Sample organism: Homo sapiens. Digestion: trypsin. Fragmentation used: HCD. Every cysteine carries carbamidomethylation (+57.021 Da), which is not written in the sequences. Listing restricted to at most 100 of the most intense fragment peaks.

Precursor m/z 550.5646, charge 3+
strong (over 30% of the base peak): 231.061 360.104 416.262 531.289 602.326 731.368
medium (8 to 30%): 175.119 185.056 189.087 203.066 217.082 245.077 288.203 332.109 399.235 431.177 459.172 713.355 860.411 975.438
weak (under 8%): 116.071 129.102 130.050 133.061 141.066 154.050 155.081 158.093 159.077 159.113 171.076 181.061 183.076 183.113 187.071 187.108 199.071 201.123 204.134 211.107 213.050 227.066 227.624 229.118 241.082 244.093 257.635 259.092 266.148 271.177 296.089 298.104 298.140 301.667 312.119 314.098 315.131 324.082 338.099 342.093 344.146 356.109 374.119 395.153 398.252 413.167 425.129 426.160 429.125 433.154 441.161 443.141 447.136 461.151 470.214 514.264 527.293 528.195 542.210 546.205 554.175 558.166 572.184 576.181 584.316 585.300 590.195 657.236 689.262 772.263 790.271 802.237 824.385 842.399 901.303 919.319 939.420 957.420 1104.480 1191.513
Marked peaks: y(1)-NH3 (158.093); internal AD-CO (159.077); internal VS-CO (159.113); y(1) (175.119); internal AD (187.071); internal VS (187.108); internal SE-CO (189.087); internal SE-H2O (199.071); internal EV-CO (201.123); a(2) (203.066); internal EV-H2O (211.107); b(2)-H2O (213.050); internal SE (217.082); internal DE-H2O (227.066); internal EV (229.118); b(2) (231.061); internal EE-H2O (241.082); internal DQ (244.093); internal DE (245.077); y(4)-NH3(2+) (257.635); internal EE (259.092); y(4)(2+) (266.148); y(2)-NH3 (271.177); y(2) (288.203); y(5)(2+) (301.667); internal ADQ (315.131); a(3) (332.109); b(3)-H2O (342.093); internal DEV (344.146); internal EDE-H2O (356.109); b(3) (360.104); internal EDE (374.119); y(3)-H2O (398.252); y(3)-NH3 (399.235); y(3) (416.262); a(4) (431.177); b(4)-H2O (441.161); b(4) (459.172); internal SEDE (461.151); y(4)-NH3 (514.264); b(5)-H2O (528.195); y(4) (531.289); b(5) (546.205); y(5)-H2O (584.316); y(5)-NH3 (585.300); y(5) (602.326); b(6)-H2O (657.236); y(6)-H2O (713.355); y(6) (731.368); b(7)-H2O (772.263); b(7) (790.271); y(7)-H2O (842.399); y(7) (860.411); b(8)-H2O (901.303); b(8) (919.319); y(8)-H2O (957.420); y(8) (975.438); y(9) (1104.480); y(10) (1191.513)
Peptide call: DDEVSEDEEADQLR
How sure: near certain, 99%
Modified residues: none; Calculated mass: 1648.6700 Da; Precursor error: +1.2 ppm; Cleavages seen: 12 of 13; Protein match: Peroxisomal leader peptide-processing protease (TYSND1, Q2T9J0); Position in protein: 167-180; Order taken from the database: none